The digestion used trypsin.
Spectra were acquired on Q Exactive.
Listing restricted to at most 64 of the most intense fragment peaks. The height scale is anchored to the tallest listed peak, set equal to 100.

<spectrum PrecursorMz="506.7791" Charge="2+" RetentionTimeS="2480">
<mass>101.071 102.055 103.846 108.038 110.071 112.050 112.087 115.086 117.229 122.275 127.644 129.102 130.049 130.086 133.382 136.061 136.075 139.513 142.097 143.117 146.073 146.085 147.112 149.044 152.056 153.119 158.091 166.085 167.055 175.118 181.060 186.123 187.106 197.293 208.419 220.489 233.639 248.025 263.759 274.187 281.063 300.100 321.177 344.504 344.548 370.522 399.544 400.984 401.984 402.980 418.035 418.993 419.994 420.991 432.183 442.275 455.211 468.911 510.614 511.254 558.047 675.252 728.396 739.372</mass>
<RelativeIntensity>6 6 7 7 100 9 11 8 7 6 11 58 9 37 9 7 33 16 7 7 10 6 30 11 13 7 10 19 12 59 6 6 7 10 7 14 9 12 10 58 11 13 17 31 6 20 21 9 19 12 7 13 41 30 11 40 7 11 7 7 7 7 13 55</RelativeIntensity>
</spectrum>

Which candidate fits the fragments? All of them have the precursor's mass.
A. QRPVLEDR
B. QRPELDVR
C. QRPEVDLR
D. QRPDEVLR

B, namely QRPELDVR.

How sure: 0.98
Annotated peaks:
- a1, 101.07
- Imm-E, 102.06
- Imm-R-NH3, 112.09
- y1-NH3, 158.09
- y1, 175.12
- y2, 274.19
- b4, 511.25
- y6, 728.40
- b6, 739.37